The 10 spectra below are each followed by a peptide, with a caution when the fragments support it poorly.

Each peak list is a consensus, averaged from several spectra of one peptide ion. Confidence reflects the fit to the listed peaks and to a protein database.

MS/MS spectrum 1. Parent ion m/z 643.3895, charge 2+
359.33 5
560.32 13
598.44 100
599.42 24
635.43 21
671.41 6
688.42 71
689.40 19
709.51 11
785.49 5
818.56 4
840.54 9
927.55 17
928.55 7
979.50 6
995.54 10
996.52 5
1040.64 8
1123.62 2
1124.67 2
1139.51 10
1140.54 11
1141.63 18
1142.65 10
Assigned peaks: 598.44 [y(4)], 840.54 [y(6)], 927.55 [y(7)], 1040.64 [y(8)], 359.33 [b(2)], 560.32 [b(4)], 688.42 [b(5)], 785.49 [b(6)], 995.54 [b(8)], 709.51 [y(5)-NH3], 671.41 [b(5)-NH3], 599.42 [y(4) isotope], 689.40 [b(5) isotope], 928.55 [y(7) isotope], 996.52 [b(8) isotope]
Sequence: [+144.1021]-TISNQPPLK[+144.1021]
Confidence in the match: almost certain, 99%
Modified residues: an iTRAQ 4-plex tag on the N-terminus and an iTRAQ 4-plex tag on K9; Molecular formula: C52[13C]6H100N14[15N]2O16; Calculated monoisotopic mass: 1284.7645 Da

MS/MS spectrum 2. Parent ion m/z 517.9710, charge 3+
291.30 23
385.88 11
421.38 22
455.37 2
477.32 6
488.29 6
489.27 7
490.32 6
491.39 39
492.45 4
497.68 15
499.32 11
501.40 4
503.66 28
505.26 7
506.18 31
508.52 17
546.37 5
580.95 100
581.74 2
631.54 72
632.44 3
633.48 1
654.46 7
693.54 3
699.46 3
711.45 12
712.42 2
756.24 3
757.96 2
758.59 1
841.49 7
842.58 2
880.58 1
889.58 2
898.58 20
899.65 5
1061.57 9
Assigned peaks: 291.30 [y(1)], 491.39 [y(3)], 654.46 [y(4)], 711.45 [y(5)], 699.46 [b(6)], 385.88 [b(7)++], 841.49 [b(8)], 421.38 [b(8)++], 898.58 [b(9)], 1061.57 [b(10)], 580.95 [b(11)++], 631.54 [b(12)++], 693.54 [y(5)-H2O], 499.32 [a(4)], 492.45 [y(3) isotope], 712.42 [y(5) isotope], 842.58 [b(8) isotope], 899.65 [b(9) isotope]
Sequence: [+144.1021]-VALVGDAAGYVTK[+144.1021]
Confidence in the match: highly likely, 90%
Modified residues: an iTRAQ 4-plex tag on the N-terminus and an iTRAQ 4-plex tag on K13; Molecular formula: C65[13C]6H118N16[15N]2O20; Calculated monoisotopic mass: 1550.8912 Da

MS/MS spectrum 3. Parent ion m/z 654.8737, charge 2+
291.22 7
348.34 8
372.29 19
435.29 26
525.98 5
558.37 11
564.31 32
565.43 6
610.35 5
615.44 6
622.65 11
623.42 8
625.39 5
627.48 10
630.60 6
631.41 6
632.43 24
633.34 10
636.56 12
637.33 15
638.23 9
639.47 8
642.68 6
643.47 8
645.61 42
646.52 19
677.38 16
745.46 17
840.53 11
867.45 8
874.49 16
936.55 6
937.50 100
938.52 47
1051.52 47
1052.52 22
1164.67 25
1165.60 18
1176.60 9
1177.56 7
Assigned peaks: 291.22 [y(1)], 348.34 [y(2)], 435.29 [y(3)], 564.31 [y(4)], 677.38 [y(5)], 840.53 [y(6)], 937.50 [y(7)], 1051.52 [y(8)], 372.29 [b(2)], 632.43 [b(4)], 745.46 [b(5)], 874.49 [b(6)], 615.44 [b(4)-NH3], 645.61 [precursor-H2O++], 565.43 [y(4) isotope], 633.34 [b(4) isotope], 938.52 [y(7) isotope], 1052.52 [y(8) isotope]
Sequence: [+144.1021]-LNPYIESGK[+144.1021]
Confidence in the match: almost certain, 99%
Modified residues: an iTRAQ 4-plex tag on the N-terminus and an iTRAQ 4-plex tag on K9; Molecular formula: C54[13C]6H97N13[15N]2O17; Calculated monoisotopic mass: 1307.7329 Da

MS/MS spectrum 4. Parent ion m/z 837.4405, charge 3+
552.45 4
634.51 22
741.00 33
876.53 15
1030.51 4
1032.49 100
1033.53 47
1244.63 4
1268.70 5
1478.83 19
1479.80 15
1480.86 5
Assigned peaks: 552.45 [y(4)], 876.53 [y(7)], 634.51 [y(10)++], 1478.83 [y(13)], 1032.49 [b(10)], 1033.53 [b(10) isotope], 1479.80 [y(13) isotope]
Sequence: [+144.1021]-GLAGSGNPAYPGGPFFNPLGFGK[+144.1021]
Confidence in the match: about even, 60%
Alternatives: something unlisted (about even, 40%)

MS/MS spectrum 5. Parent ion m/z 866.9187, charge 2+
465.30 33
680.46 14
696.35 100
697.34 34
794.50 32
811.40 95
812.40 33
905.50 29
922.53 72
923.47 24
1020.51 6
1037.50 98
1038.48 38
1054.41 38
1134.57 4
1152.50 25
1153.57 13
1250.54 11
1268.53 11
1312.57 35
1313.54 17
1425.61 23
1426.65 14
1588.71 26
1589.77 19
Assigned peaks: 465.30 [y(3)], 794.50 [y(6)], 922.53 [y(7)], 1037.50 [y(8)], 1152.50 [y(9)], 1312.57 [y(10)], 1425.61 [y(11)], 696.35 [b(4)], 811.40 [b(5)], 1054.41 [b(7)], 1268.53 [b(9)], 905.50 [y(7)-NH3], 1020.51 [y(8)-NH3], 1134.57 [y(9)-H2O], 1250.54 [b(9)-H2O], 697.34 [b(4) isotope], 812.40 [b(5) isotope], 923.47 [y(7) isotope], 1038.48 [y(8) isotope], 1153.57 [y(9) isotope], 1313.54 [y(10) isotope], 1426.65 [y(11) isotope]
Sequence: [+144.1021]-YIC[+57.0215]DN[+0.9840]QDTISSK[+144.1021]
Confidence in the match: highly likely, 95%
Modified residues: an iTRAQ 4-plex tag on the N-terminus, carbamidomethylation on C3, deamidation on N5 and an iTRAQ 4-plex tag on K12; Molecular formula: C67[13C]6H117N17[15N]2O27S; Calculated monoisotopic mass: 1731.8229 Da

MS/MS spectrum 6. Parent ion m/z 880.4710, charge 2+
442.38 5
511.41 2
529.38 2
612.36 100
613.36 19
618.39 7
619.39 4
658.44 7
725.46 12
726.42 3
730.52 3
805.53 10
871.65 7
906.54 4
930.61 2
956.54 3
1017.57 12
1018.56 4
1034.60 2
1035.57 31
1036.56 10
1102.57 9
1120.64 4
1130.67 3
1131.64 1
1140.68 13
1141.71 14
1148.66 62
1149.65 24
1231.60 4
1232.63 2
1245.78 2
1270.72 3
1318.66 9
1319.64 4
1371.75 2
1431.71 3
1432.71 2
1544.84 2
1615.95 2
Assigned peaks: 612.36 [y(5)], 725.46 [y(6)], 1102.57 [y(9)], 1231.60 [y(10)], 1318.66 [y(11)], 1431.71 [y(12)], 1544.84 [y(13)], 442.38 [b(3)], 529.38 [b(4)], 658.44 [b(5)], 805.53 [b(6)], 906.54 [b(7)], 1035.57 [b(8)], 1148.66 [b(9)], 1245.78 [b(10)], 511.41 [b(4)-H2O], 1017.57 [b(8)-H2O], 1130.67 [b(9)-H2O], 1120.64 [a(9)], 871.65 [precursor-H2O++], 613.36 [y(5) isotope], 726.42 [y(6) isotope], 1036.56 [b(8) isotope], 1149.65 [b(9) isotope], 1232.63 [y(10) isotope], 1319.64 [y(11) isotope], 1432.71 [y(12) isotope]
Sequence: [+144.1021]-AILSEFTEIPPENR
Confidence in the match: almost certain, 99%
Modified residues: an iTRAQ 4-plex tag on the N-terminus; Molecular formula: C76[13C]3H126N19[15N]O25; Calculated monoisotopic mass: 1758.9274 Da

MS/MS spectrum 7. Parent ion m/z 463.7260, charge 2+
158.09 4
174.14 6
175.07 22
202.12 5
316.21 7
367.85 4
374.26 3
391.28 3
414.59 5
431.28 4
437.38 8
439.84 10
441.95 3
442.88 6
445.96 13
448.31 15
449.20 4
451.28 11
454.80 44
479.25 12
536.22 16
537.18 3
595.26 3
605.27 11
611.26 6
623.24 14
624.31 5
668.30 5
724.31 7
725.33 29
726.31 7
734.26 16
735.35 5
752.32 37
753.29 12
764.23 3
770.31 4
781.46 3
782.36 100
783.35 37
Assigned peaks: 175.07 [y(1)], 391.28 [y(3)], 448.31 [y(4)], 611.26 [y(5)], 668.30 [y(6)], 725.33 [y(7)], 202.12 [b(1)], 316.21 [b(3)], 479.25 [b(4)], 536.22 [b(5)], 623.24 [b(6)], 752.32 [b(7)], 158.09 [y(1)-NH3], 605.27 [b(6)-H2O], 734.26 [b(7)-H2O], 174.14 [a(1)], 595.26 [a(6)], 724.31 [a(7)], 454.80 [precursor-H2O++], 449.20 [y(4) isotope], 537.18 [b(5) isotope], 624.31 [b(6) isotope], 726.31 [y(7) isotope], 735.35 [b(7)-H2O isotope], 753.29 [b(7) isotope]
Sequence: [+144.1021]-GGGYGSER
Confidence in the match: almost certain, 99%
Modified residues: an iTRAQ 4-plex tag on the N-terminus; Molecular formula: C35[13C]3H59N12[15N]O14; Calculated monoisotopic mass: 925.4375 Da

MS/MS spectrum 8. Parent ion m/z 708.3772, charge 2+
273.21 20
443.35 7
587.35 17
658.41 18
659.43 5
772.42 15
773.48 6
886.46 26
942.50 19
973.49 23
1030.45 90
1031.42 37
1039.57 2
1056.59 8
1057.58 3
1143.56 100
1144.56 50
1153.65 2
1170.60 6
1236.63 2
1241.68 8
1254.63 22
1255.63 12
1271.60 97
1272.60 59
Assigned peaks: 587.35 [y(5)], 658.41 [y(6)], 772.42 [y(7)], 886.46 [y(8)], 973.49 [y(9)], 1030.45 [y(10)], 1143.56 [y(11)], 273.21 [b(1)], 443.35 [b(3)], 942.50 [b(8)], 1056.59 [b(9)], 1170.60 [b(10)], 1241.68 [b(11)], 1039.57 [b(9)-NH3], 1153.65 [b(10)-NH3], 659.43 [y(6) isotope], 773.48 [y(7) isotope], 1031.42 [y(10) isotope], 1057.58 [b(9) isotope], 1144.56 [y(11) isotope]
Sequence: [+144.1021]-QLGSNNALNNAR
Confidence in the match: almost certain, 99%
Modified residues: an iTRAQ 4-plex tag on the N-terminus; Molecular formula: C54[13C]3H98N21[15N]O20; Calculated monoisotopic mass: 1414.7399 Da

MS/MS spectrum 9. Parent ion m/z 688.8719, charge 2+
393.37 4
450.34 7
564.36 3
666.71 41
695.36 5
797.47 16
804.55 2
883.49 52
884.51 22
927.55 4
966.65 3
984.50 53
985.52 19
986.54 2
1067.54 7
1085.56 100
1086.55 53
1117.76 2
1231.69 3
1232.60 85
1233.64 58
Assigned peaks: 883.49 [y(7)], 984.50 [y(8)], 1085.56 [y(9)], 393.37 [b(2)], 966.65 [y(8)-H2O], 1067.54 [y(9)-H2O], 564.36 [b(4)-NH3], 695.36 [b(5)-NH3], 797.47 [a(6)], 884.51 [y(7) isotope], 985.52 [y(8) isotope], 1086.55 [y(9) isotope]
Sequence: [+144.1021]-FTTSMITYIR
Confidence in the match: highly likely, 90%
Modified residues: an iTRAQ 4-plex tag on the N-terminus; Molecular formula: C60[13C]3H101N14[15N]O17S; Calculated monoisotopic mass: 1375.7292 Da

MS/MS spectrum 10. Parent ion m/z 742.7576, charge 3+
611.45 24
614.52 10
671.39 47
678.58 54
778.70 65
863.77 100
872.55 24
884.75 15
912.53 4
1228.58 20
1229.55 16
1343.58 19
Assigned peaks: 611.45 [y(5)], 678.58 [y(10)++], 778.70 [y(12)++], 863.77 [y(14)++], 671.39 [b(5)], 1228.58 [b(10)], 614.52 [b(10)++], 1343.58 [b(11)], 912.53 [b(14)-H2O++], 1229.55 [b(10) isotope]
Sequence: [+144.1021]-NIEAVAEIEDDK[+144.1021]IIIPR
Confidence in the match: highly likely, 90%
Modified residues: an iTRAQ 4-plex tag on the N-terminus and an iTRAQ 4-plex tag on K12; Molecular formula: C93[13C]6H168N24[15N]2O31; Calculated monoisotopic mass: 2225.2511 Da

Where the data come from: This sample is of Arabidopsis thaliana origin. Fragmentation used: CID. Fragment m/z values are accurate only to about 0.5.